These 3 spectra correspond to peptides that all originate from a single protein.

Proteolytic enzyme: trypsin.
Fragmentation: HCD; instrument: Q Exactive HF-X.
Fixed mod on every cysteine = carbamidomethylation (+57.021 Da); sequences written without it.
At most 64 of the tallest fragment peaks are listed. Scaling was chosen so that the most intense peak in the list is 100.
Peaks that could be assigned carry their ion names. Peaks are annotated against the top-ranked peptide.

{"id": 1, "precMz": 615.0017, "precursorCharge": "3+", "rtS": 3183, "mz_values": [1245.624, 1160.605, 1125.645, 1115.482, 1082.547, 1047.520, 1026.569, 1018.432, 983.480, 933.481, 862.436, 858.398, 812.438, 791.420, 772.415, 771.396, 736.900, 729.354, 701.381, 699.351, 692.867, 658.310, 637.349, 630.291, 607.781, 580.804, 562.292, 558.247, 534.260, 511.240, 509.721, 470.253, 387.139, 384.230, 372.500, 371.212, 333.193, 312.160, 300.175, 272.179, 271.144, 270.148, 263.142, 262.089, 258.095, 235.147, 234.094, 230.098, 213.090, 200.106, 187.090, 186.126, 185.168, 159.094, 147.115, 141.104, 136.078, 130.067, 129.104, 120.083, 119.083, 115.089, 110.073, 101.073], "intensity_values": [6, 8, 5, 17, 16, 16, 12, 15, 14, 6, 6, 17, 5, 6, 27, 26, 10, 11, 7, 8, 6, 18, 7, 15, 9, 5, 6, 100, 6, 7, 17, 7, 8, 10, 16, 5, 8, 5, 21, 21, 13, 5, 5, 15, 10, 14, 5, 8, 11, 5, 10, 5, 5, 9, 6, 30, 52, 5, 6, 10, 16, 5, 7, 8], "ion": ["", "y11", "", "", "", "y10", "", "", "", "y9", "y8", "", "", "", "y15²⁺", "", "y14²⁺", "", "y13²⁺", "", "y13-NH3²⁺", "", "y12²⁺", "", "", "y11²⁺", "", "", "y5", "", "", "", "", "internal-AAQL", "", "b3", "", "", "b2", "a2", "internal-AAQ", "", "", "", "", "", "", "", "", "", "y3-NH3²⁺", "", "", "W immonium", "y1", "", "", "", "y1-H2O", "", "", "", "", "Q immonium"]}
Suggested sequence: LWAAQLINAAEKGSQDK
Est. probability: 99%
Likely co-fragmented peptide: IEMHFLPDVYVPCEVCHGTR, 4+, precursor 615.55. Ions: y3 333.19, y4 470.25, b4 511.24, b5 658.31, y6 729.35, b6 771.40, y7 858.40, b8 983.48, y8 1018.43, b9 1082.55, y9 1115.48

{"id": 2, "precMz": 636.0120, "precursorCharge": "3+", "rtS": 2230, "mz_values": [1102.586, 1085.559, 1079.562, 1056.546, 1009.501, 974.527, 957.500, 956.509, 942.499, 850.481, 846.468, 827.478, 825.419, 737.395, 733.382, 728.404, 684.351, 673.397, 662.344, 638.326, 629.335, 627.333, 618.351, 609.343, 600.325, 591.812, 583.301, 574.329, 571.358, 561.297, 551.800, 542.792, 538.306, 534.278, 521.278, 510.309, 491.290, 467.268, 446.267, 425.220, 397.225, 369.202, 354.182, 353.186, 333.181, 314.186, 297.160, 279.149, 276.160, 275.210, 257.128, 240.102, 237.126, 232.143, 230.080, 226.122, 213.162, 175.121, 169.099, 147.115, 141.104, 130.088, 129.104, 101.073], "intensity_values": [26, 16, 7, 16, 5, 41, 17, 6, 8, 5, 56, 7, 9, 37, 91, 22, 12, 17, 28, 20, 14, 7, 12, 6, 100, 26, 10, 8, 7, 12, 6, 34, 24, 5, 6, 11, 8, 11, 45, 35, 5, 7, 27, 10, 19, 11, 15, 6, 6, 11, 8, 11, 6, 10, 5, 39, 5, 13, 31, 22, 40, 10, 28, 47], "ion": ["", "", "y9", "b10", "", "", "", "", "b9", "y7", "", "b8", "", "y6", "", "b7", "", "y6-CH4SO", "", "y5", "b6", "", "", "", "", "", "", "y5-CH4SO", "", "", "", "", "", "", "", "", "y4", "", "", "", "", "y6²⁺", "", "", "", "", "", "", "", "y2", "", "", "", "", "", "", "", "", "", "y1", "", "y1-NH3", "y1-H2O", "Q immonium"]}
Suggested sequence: GSQDKIVVDNIVM(+15.99)SEKK
Est. probability: 99%

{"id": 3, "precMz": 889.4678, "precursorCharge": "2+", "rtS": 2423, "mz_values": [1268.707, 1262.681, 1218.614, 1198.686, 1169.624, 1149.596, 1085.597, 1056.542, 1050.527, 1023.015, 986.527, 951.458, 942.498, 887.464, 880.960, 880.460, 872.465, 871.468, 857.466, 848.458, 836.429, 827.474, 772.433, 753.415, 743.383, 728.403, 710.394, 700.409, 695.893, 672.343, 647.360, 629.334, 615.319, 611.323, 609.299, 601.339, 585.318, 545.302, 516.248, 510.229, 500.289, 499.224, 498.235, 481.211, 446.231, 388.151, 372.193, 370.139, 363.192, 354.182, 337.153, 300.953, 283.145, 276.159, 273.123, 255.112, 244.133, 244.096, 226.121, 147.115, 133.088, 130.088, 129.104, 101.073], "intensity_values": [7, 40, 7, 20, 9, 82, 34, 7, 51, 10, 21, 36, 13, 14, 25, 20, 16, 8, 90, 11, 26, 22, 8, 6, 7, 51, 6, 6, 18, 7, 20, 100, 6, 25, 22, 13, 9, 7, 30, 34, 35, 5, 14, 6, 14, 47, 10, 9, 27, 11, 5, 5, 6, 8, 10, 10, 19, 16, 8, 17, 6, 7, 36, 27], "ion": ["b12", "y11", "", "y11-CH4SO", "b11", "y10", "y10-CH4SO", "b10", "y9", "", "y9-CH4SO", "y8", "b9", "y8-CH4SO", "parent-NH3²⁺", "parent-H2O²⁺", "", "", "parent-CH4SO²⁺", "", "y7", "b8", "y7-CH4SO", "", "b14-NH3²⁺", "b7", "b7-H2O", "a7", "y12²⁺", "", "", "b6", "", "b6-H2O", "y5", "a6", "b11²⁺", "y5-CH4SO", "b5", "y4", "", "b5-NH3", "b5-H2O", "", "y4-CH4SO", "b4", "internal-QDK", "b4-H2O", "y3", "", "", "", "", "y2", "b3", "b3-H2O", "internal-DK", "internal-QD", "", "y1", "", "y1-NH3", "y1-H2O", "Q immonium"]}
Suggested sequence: GSQDKIVVDNIVM(+15.99)SEK
Est. probability: 99%

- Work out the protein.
  FMN-binding protein (MX635_08755, A0AAW8RBX1, Carnobacterium divergens).

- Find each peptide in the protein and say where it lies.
  LWAAQLINAAEKGSQDK (283-299), GSQDKIVVDNIVMSEK (295-310), GSQDKIVVDNIVMSEKK (295-311).

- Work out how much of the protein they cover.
  The sequence coverage is 29 of 311 residues, equal to 9%.